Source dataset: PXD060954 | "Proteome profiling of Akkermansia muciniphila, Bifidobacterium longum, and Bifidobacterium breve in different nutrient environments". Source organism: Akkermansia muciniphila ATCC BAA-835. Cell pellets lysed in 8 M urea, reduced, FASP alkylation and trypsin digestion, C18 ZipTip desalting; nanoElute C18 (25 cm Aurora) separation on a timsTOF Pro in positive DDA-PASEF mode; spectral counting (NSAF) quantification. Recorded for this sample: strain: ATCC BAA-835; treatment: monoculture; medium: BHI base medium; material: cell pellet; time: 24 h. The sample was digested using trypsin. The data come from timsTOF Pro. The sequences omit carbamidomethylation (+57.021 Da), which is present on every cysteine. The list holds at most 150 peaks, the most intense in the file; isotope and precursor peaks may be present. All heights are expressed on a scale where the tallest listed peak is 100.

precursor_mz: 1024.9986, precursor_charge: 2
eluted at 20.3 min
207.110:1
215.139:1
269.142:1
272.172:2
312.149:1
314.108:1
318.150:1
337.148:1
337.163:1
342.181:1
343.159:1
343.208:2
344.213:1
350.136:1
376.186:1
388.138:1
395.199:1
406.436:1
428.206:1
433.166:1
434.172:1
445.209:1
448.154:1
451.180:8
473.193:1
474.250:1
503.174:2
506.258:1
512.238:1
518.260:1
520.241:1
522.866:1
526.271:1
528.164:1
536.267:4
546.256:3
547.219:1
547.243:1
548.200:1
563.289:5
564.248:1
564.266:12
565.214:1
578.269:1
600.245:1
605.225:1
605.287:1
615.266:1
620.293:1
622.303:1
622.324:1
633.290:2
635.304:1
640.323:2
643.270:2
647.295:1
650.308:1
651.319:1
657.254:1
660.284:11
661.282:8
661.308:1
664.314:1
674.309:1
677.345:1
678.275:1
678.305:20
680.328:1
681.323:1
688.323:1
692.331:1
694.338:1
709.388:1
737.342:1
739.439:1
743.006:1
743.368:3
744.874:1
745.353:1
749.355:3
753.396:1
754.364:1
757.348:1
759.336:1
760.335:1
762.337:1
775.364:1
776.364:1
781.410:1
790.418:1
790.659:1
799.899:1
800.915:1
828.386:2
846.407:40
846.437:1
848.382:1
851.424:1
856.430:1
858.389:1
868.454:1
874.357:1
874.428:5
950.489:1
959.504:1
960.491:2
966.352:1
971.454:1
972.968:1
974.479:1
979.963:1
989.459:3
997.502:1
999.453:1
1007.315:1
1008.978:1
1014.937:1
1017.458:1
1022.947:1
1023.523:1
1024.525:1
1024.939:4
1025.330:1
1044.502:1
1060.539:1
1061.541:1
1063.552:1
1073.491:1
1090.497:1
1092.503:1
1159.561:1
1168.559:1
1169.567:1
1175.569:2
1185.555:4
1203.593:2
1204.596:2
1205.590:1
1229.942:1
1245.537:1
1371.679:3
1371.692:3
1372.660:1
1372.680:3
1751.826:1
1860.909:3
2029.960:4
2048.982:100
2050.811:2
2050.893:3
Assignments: y2 +PR (272.17); y3 +A (343.21); y5 +GY (563.29); y6 +E (692.33); y7 +G (749.36); y8 +P (846.41); y9 +I (959.50); y10 +T (1060.54); y11 +D (1175.57); y13 +PV (1371.69); y14(2+) +N (743.37); y15(2+) +I (799.90); y17 +FD (1860.91); y18(2+) +S (974.48); b4 (451.18); b5 +I (564.27); b6 +N (678.31); b7 +P (775.36); b8 +V (874.43); b9 +D (989.46); b10 +T (1090.50); b11 +I (1203.59); y8-H2O (828.39); y13-H2O(2+) (677.35); b3-H2O (318.15); b4-H2O (433.17); b5-H2O (546.26); b7-H2O (757.35); b8-H2O (856.43); b9-H2O (971.45); b10-NH3 (1073.49); b11-H2O (1185.56); a5 (536.27); a6 (650.31); a8 (846.44); prec (2048.98); internal TI (215.14); internal DIN (343.16); internal SFD (350.14); internal FDI (376.19); y10 M+1 (1061.54); b11 M+1 (1204.60); b11 M+2 (1205.59)
First choice: TSFDINPVDTIPGEGYAPR (prob. 99%)
Modified residues: none
Calculated monoisotopic mass: 2047.9851 Da
Precursor mass error: -1.2 ppm
Share of listed intensity explained: 70%
Bond coverage: 15 of 18
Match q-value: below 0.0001
Protein match: DUF1015 domain-containing protein (Amuc_0704, B2UQ06)
Protein's organism: Akkermansia muciniphila
Measured neutral mass: 2047.983 Da